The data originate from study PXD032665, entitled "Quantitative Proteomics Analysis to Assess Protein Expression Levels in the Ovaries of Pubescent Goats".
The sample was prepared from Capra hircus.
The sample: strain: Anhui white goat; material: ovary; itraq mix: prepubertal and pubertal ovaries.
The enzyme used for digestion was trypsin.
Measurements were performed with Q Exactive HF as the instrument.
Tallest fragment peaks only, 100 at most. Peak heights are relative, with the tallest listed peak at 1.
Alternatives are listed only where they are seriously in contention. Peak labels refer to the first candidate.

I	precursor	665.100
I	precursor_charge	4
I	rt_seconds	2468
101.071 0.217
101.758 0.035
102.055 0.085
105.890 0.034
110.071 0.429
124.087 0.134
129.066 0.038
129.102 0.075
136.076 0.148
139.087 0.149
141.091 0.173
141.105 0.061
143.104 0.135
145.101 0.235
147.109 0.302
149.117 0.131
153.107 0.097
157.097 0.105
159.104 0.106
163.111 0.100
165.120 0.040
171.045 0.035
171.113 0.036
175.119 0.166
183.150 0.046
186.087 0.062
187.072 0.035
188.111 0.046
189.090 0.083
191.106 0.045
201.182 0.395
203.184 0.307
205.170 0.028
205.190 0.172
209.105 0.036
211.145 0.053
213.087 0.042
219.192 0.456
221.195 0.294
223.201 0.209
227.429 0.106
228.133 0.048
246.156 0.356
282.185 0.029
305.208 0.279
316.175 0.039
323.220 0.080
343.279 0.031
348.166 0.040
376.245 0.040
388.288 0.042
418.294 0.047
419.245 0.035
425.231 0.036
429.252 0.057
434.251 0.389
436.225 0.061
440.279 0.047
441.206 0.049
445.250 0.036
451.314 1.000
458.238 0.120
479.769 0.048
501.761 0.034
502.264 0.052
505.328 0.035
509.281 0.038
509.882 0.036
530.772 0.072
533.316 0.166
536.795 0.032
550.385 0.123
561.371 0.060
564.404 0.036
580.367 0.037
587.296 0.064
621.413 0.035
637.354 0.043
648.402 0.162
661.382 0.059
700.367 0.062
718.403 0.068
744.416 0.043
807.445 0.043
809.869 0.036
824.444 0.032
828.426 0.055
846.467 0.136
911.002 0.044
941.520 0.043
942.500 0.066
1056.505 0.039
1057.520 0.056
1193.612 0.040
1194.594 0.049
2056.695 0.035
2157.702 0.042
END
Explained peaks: 175.12 y1 +R, 246.16 y2 +A, 458.24 y4 +PD, 700.37 y6 +LE, 828.43 y7 +Q, 941.52 y8 +L, 1193.61 y10 +HD, 436.23 y11(3+) +L, 434.25 b1 +[iTRAQ8plex]-E, 533.32 b2 +V, 661.38 b3 +Q, 718.40 b4 +G, 846.47 b5 +Q, 441.21 y4-NH3, 505.33 a2, 101.07 imm Q, 102.06 imm E, 110.07 imm H
Candidate peptides:
- [iTRAQ8plex]-EVQGQPLAHSLHDLQLEPDAR | 0.99
PTMs: an iTRAQ 8-plex tag on the N-terminus
Molecular formula: C108[13C]7H185N34[15N]O37
Matched intensity: 24%
Backbone bonds with an ion: 13 of 20
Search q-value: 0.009